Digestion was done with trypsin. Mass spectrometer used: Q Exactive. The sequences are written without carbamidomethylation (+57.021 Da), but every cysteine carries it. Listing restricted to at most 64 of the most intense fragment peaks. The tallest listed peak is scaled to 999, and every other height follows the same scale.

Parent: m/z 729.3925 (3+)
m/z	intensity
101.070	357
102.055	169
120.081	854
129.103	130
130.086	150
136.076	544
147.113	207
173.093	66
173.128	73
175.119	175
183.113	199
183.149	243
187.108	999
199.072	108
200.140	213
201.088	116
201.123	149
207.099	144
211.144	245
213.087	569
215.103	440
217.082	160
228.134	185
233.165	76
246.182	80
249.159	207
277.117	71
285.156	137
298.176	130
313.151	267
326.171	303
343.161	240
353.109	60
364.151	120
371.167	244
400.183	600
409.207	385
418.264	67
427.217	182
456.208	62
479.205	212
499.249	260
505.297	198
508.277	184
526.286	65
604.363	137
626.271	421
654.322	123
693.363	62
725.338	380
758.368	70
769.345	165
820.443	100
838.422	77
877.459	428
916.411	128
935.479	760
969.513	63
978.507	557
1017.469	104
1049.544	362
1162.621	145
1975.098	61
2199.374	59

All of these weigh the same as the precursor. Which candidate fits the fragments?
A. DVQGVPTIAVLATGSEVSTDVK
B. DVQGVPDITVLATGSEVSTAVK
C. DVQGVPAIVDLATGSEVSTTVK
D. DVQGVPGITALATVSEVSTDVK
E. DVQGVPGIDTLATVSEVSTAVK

B

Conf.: near certain
What each peak is:
immonium Q	101.070
immonium E	102.055
y1-H2O+	129.103
y1-NH3+	130.086
y1+	147.113
a2+	187.108
y4-NH3++	201.123
b2+	215.103
y2+	246.182
int(VQG)	285.156
int(PDI)	326.171
b3+	343.161
b4+	400.183
y4+	418.264
int(PDIT)	427.217
b5+	499.249
y5+	505.297
int(PDITV)	526.286
y6+	604.363
y8+	820.443
y9+	877.459
y10+	978.507
y11+	1049.544
y12+	1162.621